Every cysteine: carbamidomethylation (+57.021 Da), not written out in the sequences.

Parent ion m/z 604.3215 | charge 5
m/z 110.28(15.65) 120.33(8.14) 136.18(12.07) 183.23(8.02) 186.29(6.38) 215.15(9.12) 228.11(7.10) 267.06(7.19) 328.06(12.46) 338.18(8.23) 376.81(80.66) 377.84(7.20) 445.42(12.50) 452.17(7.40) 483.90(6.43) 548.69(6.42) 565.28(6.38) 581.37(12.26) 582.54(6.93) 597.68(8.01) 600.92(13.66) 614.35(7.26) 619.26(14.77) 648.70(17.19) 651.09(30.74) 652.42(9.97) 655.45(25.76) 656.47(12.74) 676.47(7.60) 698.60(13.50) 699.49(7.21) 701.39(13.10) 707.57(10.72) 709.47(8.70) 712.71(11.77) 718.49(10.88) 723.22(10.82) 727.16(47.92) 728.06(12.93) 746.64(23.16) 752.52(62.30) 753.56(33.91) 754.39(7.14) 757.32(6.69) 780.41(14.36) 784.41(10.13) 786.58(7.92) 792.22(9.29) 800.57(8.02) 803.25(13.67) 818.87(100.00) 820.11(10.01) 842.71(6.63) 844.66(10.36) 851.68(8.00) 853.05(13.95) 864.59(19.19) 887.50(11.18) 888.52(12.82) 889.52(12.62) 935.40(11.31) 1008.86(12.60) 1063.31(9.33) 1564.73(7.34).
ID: INAEHPSTFRPSPGLITYFHPPGGLGVR (90%)
Calculated monoisotopic mass: 3016.5672 Da | Explained intensity: 47% | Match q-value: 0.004 | Observed mass: 3016.571 Da | Residues whose order the peaks leave open: I1-N2, A3-H5, P6-S7, T8-G14, T17-F19, P22-R28
Ions assigned:
110.28  imm H
120.33  imm F
136.18  imm Y
228.11  b2+
376.81  y8++
445.42  y9++
565.28  b5+
651.09  y12++
655.45  y7+
656.47  y7+ 13C
707.57  y13++
746.64  b14++
752.52  y8+
753.56  y8+ 13C
757.32  y21+++
803.25  b15++
818.87  y23+++

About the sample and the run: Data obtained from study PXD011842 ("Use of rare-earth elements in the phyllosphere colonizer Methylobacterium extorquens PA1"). Sample organism: Methylorubrum extorquens PA1. Experimental condition: strain: PA1; material: bacterial cells. Cleaved with trypsin. For these measurements the instrument was Orbitrap Fusion and fragmentation was done by HCD. Fragments were measured at unit resolution, so match them within 0.5 m/z.